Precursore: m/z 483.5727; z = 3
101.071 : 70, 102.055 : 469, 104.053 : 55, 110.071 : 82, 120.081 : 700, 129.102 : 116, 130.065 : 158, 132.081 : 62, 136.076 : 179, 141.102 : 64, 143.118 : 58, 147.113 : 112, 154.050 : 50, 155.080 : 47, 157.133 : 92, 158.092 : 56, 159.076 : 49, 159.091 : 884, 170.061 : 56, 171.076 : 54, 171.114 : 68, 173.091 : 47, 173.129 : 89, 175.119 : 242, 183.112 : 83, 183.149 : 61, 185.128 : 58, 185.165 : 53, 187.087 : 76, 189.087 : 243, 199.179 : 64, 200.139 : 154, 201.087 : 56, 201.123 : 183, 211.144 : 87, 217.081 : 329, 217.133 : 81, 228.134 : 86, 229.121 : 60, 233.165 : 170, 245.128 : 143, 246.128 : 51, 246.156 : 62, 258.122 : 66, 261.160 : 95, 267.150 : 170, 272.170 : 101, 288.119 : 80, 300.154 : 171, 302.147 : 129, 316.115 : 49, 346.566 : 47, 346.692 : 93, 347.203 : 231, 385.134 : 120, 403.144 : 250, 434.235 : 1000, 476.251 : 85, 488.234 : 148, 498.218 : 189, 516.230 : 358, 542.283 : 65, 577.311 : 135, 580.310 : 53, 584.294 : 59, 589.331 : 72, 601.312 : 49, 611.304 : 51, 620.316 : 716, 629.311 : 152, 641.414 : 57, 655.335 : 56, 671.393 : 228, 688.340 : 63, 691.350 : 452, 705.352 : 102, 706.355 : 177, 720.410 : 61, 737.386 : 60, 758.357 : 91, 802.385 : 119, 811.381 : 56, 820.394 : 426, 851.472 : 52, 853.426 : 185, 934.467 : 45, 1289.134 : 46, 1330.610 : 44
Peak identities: [(434.235, "y4"), (159.091, "imm(W)"), (620.316, "y5"), (102.055, "imm(E)"), (691.350, "y6"), (820.394, "y7"), (516.230, "b5"), (217.081, "b2"), (403.144, "b4"), (189.087, "a2"), (175.119, "y1"), (347.203, "y3"), (498.218, "b5-H2O"), (300.154, "internal ADL"), (629.311, "b6"), (488.234, "a5"), (302.147, "y5-NH3(2+)"), (385.134, "b4-H2O"), (802.385, "y7-H2O"), (758.357, "b7"), (288.119, "b3"), (258.122, "internal AW"), (246.156, "y2"), (811.381, "b8-H2O"), (201.087, "internal EA"), (158.092, "y1-NH3"), (611.304, "b6-H2O"), (316.115, "internal EAD"), (173.091, "internal TA"), (155.080, "internal TA-H2O")]
Rank 1: SEADLIEAWSTAR
Certainty: confident
Other contenders: none found
Molecular formula: C62H97N17O23 | Intensity explained: 56% | Bond coverage: 11 of 12 | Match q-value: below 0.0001 | Measured neutral mass: 1447.696 Da

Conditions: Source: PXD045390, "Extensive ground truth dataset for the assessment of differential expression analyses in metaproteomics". The sample was digested using trypsin. The spectra come from Orbitrap Exploris 480, and fragmentation was by HCD.